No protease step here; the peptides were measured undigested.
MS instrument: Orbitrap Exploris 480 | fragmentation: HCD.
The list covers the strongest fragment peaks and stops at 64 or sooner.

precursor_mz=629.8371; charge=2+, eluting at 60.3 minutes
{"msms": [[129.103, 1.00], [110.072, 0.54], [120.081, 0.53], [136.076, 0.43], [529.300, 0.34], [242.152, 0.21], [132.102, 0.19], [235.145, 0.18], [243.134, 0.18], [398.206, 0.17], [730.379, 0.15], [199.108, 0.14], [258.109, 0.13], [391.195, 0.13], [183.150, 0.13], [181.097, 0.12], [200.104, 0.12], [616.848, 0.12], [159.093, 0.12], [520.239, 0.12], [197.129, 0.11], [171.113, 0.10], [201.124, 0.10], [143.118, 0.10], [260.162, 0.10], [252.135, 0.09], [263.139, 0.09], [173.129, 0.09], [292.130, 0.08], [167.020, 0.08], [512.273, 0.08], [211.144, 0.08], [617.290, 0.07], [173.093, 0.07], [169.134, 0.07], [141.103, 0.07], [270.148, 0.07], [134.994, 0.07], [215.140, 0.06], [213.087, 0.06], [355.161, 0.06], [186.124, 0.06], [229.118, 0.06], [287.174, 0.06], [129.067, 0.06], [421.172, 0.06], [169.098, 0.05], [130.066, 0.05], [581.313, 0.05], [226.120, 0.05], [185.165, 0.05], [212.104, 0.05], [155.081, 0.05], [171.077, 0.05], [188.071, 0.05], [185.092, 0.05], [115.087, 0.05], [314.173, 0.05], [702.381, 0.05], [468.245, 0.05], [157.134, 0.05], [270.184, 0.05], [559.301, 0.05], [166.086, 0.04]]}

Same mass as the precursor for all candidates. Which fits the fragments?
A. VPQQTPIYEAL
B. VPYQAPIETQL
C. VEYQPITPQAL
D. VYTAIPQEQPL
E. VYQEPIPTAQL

E, peptide VYQEPIPTAQL.

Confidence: very strong, 99%
Explained peaks: 132.102 y1 | 260.162 y2 | 529.300 y5 | 263.139 b2 | 391.195 b3 | 520.239 b4 | 617.290 b5 | 730.379 b6 | 242.152 y2-H2O | 243.134 y2-NH3 | 314.173 y3-NH3 | 512.273 y5-NH3 | 235.145 a2 | 702.381 a6 | 252.135 int PTA-H2O | 270.148 int PTA | 355.161 int QEP | 398.206 int PTAQ | 421.172 int YQE | 468.245 int QEPI | 136.076 imm Y